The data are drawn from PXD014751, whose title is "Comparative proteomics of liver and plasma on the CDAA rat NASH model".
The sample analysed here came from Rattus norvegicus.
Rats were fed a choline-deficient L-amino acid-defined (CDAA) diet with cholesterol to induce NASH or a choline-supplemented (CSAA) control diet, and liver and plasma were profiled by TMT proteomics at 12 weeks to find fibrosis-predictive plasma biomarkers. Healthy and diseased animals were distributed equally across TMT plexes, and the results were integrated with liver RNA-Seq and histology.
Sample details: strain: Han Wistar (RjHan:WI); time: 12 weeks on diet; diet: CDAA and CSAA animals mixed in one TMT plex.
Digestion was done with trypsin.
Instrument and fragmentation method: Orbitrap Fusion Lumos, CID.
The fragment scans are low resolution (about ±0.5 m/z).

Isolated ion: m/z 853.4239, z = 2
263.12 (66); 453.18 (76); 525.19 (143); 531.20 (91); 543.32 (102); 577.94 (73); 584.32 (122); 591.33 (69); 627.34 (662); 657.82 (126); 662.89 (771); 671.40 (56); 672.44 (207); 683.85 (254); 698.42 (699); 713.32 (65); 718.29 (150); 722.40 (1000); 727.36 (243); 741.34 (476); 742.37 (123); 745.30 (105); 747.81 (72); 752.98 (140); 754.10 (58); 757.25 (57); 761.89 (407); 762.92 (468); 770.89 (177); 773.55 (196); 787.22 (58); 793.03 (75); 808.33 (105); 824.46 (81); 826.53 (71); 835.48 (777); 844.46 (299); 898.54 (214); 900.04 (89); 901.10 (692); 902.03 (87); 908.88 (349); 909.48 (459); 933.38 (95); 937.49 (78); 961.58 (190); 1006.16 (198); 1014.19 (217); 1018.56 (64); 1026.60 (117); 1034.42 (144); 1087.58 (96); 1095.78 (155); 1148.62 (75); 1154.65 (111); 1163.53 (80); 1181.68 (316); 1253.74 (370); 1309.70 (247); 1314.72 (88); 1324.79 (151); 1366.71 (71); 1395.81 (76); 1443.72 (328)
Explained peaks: b9 1181.68, prec-H2O++ 844.46, b10 1309.70, y7-H2O 727.36, b4 672.44, b5 773.55, b7 961.58, y10 1034.42, y5 525.19, y7 745.30, b3 543.32, y9 933.38, y11 1163.53, b11 1366.71, b8 1018.56, y6-NH3 671.40
Best hit: (tmt)-LSLETSTGYQGSSF (confidence 0.90)
Chemical formula: C72[13C]4H117N16[15N]O27 | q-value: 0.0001 | From protein: Protein-glutamine gamma-glutamyltransferase 2 (Tgm2, Q9WVJ6) | Location: 117-130 | Protein's organism: Rattus norvegicus | Measured neutral mass: 1704.833 Da | Stretches of unproven order: L1-L3, S6-T7, S12-F14